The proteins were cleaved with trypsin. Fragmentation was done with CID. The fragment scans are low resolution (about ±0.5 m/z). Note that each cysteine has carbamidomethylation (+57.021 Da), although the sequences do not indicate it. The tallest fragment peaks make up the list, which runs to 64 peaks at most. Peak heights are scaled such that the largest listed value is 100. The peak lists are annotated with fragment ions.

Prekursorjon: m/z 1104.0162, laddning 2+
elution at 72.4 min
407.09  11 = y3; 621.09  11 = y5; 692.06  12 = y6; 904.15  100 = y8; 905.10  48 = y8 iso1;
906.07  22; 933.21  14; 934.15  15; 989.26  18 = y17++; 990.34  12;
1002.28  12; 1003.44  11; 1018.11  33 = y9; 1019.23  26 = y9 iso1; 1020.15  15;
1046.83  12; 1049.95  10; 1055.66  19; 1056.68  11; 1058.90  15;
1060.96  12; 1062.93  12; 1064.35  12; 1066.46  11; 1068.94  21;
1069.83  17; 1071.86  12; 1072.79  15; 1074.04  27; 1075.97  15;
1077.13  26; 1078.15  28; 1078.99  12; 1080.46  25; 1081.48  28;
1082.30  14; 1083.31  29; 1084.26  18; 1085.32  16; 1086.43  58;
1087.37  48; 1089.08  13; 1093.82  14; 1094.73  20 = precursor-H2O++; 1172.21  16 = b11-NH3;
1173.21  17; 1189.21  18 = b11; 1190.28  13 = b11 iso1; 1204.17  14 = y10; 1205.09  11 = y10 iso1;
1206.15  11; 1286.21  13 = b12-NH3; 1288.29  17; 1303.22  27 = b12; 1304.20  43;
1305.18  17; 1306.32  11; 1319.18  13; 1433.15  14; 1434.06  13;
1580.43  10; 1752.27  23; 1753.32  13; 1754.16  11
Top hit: SAALIGDFNNWNPDADVMTR
Confidence: highly likely, 90%
Error: +3.0 ppm
Backbone bonds with an ion: 7 of 19
Order not fixed by the main ion series: S1-A3, L4-N10, P13-D14, D16-V17, M18-R20